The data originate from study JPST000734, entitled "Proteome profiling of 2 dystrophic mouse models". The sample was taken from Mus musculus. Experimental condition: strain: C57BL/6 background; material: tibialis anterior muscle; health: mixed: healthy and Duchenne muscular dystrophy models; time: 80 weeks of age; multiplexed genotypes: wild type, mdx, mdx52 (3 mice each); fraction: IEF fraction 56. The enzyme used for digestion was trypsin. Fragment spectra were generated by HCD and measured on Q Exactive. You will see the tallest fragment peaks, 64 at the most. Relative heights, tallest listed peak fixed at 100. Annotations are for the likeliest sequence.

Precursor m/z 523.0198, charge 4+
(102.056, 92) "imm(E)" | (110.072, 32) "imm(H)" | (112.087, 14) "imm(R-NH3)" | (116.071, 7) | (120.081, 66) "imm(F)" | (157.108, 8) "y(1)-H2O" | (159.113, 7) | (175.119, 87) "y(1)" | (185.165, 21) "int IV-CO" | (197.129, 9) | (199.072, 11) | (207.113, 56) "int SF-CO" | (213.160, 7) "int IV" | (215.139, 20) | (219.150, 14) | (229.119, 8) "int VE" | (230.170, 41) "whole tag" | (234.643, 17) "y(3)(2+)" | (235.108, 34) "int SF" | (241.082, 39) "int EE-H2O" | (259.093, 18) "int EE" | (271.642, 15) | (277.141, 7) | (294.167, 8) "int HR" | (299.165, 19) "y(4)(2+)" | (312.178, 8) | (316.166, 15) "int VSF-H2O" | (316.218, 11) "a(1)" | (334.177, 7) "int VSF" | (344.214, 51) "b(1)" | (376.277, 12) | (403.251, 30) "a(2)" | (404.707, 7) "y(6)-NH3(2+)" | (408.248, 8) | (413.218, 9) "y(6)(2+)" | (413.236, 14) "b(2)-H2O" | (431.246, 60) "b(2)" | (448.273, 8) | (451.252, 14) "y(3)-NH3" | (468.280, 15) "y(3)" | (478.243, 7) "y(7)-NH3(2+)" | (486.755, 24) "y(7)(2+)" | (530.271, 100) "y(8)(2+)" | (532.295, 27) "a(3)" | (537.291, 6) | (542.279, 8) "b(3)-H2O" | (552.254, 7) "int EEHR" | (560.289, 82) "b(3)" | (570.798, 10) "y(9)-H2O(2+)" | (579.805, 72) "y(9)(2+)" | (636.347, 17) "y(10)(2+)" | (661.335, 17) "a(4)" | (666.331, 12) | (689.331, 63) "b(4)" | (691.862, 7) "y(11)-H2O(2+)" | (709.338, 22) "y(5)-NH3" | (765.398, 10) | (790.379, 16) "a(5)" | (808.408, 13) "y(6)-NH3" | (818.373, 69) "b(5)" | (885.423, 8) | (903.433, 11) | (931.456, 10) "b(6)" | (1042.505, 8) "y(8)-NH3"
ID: (tmt)-NSEEEIVSFVEEHRR, 0.99
Mods: a TMT 6/10/11-plex tag on the N-terminus; Elemental formula: C86[13C]4H142N25[15N]O31; Calculated mass: 2088.0439 Da; Precursor error: +3.0 ppm; Cleavages seen: 12 of 14; Taxon: Mus musculus